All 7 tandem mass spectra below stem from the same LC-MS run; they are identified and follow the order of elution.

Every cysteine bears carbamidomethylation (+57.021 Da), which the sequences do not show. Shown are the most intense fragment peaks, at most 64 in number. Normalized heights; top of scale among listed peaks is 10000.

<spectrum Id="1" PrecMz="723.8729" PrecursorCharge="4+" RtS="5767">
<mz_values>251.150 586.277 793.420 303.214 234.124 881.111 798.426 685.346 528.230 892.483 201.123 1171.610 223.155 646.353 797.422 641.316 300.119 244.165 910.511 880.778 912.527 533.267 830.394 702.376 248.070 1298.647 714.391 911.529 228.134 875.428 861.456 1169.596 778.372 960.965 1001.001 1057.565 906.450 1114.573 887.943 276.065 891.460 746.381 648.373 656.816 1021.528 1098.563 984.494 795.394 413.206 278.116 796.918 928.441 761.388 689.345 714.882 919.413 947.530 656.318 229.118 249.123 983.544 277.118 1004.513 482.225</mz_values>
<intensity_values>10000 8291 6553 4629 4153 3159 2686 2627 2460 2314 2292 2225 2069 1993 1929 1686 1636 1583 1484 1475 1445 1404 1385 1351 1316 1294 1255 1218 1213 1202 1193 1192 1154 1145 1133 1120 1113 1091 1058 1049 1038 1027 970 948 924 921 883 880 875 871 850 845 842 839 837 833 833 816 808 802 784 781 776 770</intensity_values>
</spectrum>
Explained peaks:
303.214 → y2
533.267 → y4
646.353 → y5
793.420 → y6
892.483 → y7
1021.528 → y8
1298.647 → y10
797.422 → y13 2+
861.456 → y14 2+
1114.573 → y18 2+
880.778 → y22 3+
251.150 → b2
778.372 → b7
891.460 → b8
796.918 → b14 2+
1004.513 → y8-NH3
641.316 → y10-NH3 2+
689.345 → b12-NH3 2+
223.155 → a2
300.119 → internal PSD
413.206 → internal PSDL
528.230 → internal PSDLD
881.111 → y22 3+ iso1
Best candidate: IHPSDLDIYDKPVVYNEVFLDDKR selected as M+2 (0.99)
Elemental formula: C132H200N32O41 | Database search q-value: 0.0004

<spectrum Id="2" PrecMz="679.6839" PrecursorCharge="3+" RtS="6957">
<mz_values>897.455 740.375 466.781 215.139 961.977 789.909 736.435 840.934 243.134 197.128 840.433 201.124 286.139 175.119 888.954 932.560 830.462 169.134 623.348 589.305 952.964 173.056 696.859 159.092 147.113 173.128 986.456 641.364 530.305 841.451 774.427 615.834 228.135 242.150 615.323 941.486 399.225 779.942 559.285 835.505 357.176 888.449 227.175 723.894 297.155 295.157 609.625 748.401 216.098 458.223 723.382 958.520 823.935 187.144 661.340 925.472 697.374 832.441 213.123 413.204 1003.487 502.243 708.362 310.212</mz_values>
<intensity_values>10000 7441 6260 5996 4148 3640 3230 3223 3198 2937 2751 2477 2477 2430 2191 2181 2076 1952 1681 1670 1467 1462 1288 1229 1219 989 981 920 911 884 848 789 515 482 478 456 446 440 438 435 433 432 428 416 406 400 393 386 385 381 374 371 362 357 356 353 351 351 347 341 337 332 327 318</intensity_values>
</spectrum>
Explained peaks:
175.119 → y1
589.305 → y4
295.157 → y4 2+
1003.487 → y8
502.243 → y8 2+
615.323 → y10 2+
696.859 → y11 2+
740.375 → y12 2+
789.909 → y13 2+
840.433 → y14 2+
897.455 → y15 2+
961.977 → y16 2+
243.134 → b2
357.176 → b3
458.223 → b4
986.456 → y8-NH3
888.449 → y15-H2O 2+
952.964 → y16-H2O 2+
215.139 → a2
173.128 → internal TV-CO
201.124 → internal TV
216.098 → internal NT
227.175 → internal IL
840.934 → y14 2+ iso1
888.954 → y15-H2O 2+ iso1
Best candidate: IENTVSYILGELDERER selected as M+1 (0.99)
Elemental formula: C87H142N24O32 | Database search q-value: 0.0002

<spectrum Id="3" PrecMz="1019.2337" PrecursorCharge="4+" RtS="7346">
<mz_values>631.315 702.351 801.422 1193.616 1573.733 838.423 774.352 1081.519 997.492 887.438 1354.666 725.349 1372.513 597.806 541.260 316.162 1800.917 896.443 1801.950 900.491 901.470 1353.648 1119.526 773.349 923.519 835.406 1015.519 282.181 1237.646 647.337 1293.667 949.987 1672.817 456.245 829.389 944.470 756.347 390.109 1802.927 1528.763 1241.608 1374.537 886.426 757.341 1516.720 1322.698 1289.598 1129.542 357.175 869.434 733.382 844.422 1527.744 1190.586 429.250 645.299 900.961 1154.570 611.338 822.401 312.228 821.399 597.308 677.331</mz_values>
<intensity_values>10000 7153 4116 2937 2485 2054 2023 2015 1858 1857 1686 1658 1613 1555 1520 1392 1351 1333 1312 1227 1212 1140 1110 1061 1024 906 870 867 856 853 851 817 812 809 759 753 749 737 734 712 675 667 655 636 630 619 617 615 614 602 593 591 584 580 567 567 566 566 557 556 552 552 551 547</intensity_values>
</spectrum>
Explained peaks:
631.315 → y6
316.162 → y6 2+
702.351 → y7
801.422 → y8
900.491 → y9
1015.519 → y10
1289.598 → y12
645.299 → y12 2+
1190.586 → b11
844.422 → b16 2+
1800.917 → b17
900.961 → b17 2+
282.181 → b3-H2O
429.250 → b4-H2O
390.109 → internal CND
456.245 → internal PGTSL
611.338 → internal PDLTAL
901.470 → b17 2+ iso1
Best candidate: VLSFPSCSPSKPDLTALPGTSLGCYFCNDVVAPGNSTR selected as M+2 (0.90)
Elemental formula: C176H275N47O58S3 | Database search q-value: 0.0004

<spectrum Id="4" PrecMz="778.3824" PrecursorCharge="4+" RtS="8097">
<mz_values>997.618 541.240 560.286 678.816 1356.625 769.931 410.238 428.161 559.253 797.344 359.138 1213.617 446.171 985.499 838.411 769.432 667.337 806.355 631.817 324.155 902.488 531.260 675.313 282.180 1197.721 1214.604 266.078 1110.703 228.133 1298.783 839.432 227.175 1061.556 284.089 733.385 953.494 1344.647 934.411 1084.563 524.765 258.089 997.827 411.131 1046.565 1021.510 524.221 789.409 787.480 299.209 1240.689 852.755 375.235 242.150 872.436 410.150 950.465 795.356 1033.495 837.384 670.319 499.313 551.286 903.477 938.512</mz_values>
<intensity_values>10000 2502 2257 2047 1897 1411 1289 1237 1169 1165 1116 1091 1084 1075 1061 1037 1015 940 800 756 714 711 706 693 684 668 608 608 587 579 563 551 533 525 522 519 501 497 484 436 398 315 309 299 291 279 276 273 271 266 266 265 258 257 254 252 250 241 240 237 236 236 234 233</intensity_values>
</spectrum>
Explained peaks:
560.286 → y5
675.313 → y6
806.355 → y7
934.411 → y8
1356.625 → y12
678.816 → y12 2+
985.499 → b9
1084.563 → b10
1213.617 → b11
1344.647 → b12
282.180 → internal PAL
324.155 → internal PPE
410.238 → internal PALQ
551.286 → internal PPEVQ
Best candidate: LVGDPNLEFVEMPALQPPEVQMDPNMAK selected as M+1 (0.90)
Elemental formula: C137H217N33O43S3 | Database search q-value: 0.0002

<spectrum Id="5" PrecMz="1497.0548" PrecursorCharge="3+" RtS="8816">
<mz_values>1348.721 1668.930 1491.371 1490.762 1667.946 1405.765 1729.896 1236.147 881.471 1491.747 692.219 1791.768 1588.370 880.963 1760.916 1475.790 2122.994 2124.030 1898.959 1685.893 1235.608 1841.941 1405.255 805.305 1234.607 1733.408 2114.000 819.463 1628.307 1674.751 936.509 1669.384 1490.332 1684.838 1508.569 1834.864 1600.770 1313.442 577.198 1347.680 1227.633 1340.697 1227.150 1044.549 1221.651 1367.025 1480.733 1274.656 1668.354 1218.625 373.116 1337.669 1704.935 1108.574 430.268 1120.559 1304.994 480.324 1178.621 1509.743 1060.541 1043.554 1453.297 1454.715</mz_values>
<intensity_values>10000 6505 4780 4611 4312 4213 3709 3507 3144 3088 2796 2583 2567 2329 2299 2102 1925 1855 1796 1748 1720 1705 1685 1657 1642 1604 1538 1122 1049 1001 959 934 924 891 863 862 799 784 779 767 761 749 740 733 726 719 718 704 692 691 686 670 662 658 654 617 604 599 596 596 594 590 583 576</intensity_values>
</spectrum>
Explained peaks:
430.268 → y4
819.463 → y7
1120.559 → y9
1234.607 → y10
1347.680 → y11
1475.790 → y12
1760.916 → y15
880.963 → y15 2+
1108.574 → y19 2+
1236.147 → y22 2+
1348.721 → y24 2+
1405.255 → y25 2+
1490.332 → y27 2+
1588.370 → y29 2+
1841.941 → y33 2+
577.198 → b5
692.219 → b6
805.305 → b7
1508.569 → b13
1791.768 → b16
1834.864 → b33 2+
1685.893 → y14-H2O
1178.621 → y21-H2O 2+
1227.150 → y22-H2O 2+
1227.633 → y22-NH3 2+
1453.297 → y26-NH3 2+
373.116 → b3-H2O
881.471 → y15 2+ iso1
1235.608 → y10 iso1
1405.765 → y25 2+ iso1
Best candidate: CTEGEDISMECPVGLIPKPGTLNLDGLDKINWDELFSVPK selected as M+2 (0.90)
Elemental formula: C197H312N48O65S3 | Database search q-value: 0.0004

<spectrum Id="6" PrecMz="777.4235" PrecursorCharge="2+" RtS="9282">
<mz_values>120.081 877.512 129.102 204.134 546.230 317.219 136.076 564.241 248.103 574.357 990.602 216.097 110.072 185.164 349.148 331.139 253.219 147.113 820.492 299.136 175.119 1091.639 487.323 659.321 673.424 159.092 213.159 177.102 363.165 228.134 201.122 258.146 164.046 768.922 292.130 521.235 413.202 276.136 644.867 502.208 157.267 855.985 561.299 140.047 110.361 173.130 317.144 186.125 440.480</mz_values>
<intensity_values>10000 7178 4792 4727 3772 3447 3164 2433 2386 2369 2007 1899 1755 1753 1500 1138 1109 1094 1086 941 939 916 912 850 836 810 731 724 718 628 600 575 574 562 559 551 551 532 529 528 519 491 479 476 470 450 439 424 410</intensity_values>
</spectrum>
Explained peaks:
147.113 → y1
204.134 → y2
317.219 → y3
487.323 → y5
574.357 → y6
673.424 → y7
820.492 → y8
877.512 → y9
990.602 → y10
1091.639 → y11
248.103 → b2
349.148 → b3
564.241 → b5
129.102 → y1-H2O
186.125 → y2-H2O
644.867 → y13-H2O 2+
331.139 → b3-H2O
546.230 → b5-H2O
659.321 → b6-H2O
216.097 → internal TN
258.146 → internal SGI
299.136 → internal TNT-H2O
317.144 → internal TNT
363.165 → internal FTN
120.081 → imm F
Best candidate: [Carbamyl]-GFTNTLGFVSGIIGK (0.85)
Elemental formula: C71H112N18O21 | Precursor mass error: +4.8 ppm | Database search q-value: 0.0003

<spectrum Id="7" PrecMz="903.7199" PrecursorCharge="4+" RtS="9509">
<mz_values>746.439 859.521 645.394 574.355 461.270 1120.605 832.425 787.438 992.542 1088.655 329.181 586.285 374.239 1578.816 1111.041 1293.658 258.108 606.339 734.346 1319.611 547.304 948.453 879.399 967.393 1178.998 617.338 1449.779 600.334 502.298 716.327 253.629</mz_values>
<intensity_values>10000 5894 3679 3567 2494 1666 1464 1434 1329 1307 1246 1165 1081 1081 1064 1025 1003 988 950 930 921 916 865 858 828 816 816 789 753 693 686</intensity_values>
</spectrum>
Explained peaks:
374.239 → y3
461.270 → y4
574.355 → y5
645.394 → y6
746.439 → y7
859.521 → y8
787.438 → y15 2+
329.181 → b3
586.285 → b5
832.425 → b7
1111.041 → b20 2+
1319.611 → b24 2+
716.327 → b6-NH3
258.108 → internal QE
Best candidate: SQIQEFVDYYGTAGVQHIALNTSDIITAISNLK selected as M+2 (0.90)
Elemental formula: C161H253N41O53 | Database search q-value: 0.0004

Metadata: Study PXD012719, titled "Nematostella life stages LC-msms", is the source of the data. The sample was taken from Nematostella vectensis. The protein sample was treated with trypsin for digestion. Measured on Q Exactive (HCD).